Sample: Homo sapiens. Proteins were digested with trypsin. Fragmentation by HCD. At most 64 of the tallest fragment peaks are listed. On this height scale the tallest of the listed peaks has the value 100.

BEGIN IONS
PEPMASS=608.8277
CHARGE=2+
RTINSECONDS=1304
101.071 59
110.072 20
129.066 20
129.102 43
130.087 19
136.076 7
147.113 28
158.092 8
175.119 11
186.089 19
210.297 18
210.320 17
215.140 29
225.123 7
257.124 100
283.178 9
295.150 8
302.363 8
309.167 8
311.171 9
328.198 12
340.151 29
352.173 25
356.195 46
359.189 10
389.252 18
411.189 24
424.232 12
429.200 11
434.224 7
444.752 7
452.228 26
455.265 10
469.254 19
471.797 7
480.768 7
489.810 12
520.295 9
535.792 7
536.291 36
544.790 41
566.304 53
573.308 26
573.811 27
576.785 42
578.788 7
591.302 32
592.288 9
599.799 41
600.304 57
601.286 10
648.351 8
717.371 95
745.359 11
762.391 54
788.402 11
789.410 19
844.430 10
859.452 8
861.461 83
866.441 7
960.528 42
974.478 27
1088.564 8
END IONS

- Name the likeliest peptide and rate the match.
  AGQVVNQMNKK
Reliability: almost certain, 99%

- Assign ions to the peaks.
  101.071: a2 | 129.066: b2 | 129.102: y1-H2O | 130.087: y1-NH3 | 147.113: y1 | 158.092: internal-GQ-CO | 186.089: internal-GQ | 257.124: b3 | 328.198: a4 | 356.195: b4 | 389.252: y3 | 455.265: b5 | 480.768: y8^2 | 520.295: y4 | 536.291: y9-NH3^2 | 544.790: y9^2 | 573.308: y10^2 | 573.811: y10^2 iso1 | 648.351: y5 | 745.359: y6-NH3 | 762.391: y6 | 844.430: y7-NH3 | 861.461: y7 | 960.528: y8

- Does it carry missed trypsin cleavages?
  Number missed: 1, directly after K10.

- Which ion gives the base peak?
  At m/z 257.124 the ion is b3, which denotes the first 3 residues (AGQ), charge 1+.